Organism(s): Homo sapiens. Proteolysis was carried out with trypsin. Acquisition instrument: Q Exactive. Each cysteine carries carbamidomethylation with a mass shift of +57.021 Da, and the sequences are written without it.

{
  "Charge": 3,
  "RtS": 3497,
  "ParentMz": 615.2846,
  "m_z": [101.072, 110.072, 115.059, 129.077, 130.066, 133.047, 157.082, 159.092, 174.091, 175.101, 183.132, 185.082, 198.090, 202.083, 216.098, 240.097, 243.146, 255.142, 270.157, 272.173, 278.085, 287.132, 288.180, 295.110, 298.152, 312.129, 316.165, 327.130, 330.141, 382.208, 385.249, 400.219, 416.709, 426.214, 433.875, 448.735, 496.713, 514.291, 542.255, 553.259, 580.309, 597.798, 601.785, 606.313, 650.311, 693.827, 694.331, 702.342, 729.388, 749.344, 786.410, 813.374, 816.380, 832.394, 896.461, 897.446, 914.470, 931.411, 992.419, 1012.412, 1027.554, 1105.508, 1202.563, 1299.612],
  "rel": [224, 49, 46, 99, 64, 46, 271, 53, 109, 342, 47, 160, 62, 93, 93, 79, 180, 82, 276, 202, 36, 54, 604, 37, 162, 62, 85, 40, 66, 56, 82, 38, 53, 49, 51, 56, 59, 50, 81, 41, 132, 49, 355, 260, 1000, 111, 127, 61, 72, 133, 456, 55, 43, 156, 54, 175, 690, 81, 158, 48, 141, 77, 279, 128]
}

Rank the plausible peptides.
* NSQQSPPLCHDYELR, firm, 99%

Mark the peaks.
- 650.311: y(10)²⁺
- 601.785: y(9)²⁺
- 1202.563: y(9)
- 101.072: Imm-Q
- 992.419: y(7)
- 832.394: y(6)
- 749.344: y(12)-NH3²⁺
- 580.309: y(4)
- 1299.612: y(10)
- 694.331: y(11)²⁺ M+1
- 693.827: y(11)²⁺
- 202.083: b(2)
- 1105.508: y(8)
- 330.141: b(3)
- 312.129: b(3)-H2O
- 496.713: y(7)²⁺
- 813.374: y(13)-NH3²⁺
- 110.072: Imm-H
- 553.259: y(8)²⁺
- 400.219: y(3)-NH3